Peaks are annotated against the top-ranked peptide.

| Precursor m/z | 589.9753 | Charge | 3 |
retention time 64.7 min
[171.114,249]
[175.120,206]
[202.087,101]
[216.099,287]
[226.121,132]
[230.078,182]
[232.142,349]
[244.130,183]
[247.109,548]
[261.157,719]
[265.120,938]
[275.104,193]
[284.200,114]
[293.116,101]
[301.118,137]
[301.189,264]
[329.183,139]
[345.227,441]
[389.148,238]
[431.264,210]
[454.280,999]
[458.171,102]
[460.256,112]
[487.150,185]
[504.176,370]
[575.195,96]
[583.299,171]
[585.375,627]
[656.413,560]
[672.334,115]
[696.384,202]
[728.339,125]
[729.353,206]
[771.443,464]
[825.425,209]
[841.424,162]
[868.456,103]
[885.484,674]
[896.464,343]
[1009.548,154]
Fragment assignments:
  175.120 y1
  460.256 y4
  672.334 y6
  728.339 b7
  729.353 y7
  841.424 b8
Best hit: YAAEHGVIVVGPDTSPR
ID confidence: probable, 90%
Also possible: none
PTMs: none
Elemental formula: C78H122N22O25
Intensity explained: 8%
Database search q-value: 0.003
Protein match: S-formylglutathione hydrolase (A0A8R2AJN6)
Residues: 73-89
Protein's organism: Bombyx mori
Neutral mass: 1766.904 Da
Order not fixed by the main ion series: Y1-V7, P12-D13, T14-P16
Likely interfering peptide: AVLAELAEHAR (2+, m/z 590.33): b2 171.114, b3 284.200, y5 583.299, y6 696.384, y7 825.425, y8 896.464, y9 1009.548

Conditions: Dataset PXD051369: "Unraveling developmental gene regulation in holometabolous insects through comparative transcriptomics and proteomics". Source organism: Bombyx mori. Conditions of this sample: material: whole animal; time: egg, freshly laid (white); stage: egg. Cleaved with trypsin. Spectra from Orbitrap Exploris 480, fragmentation method HCD.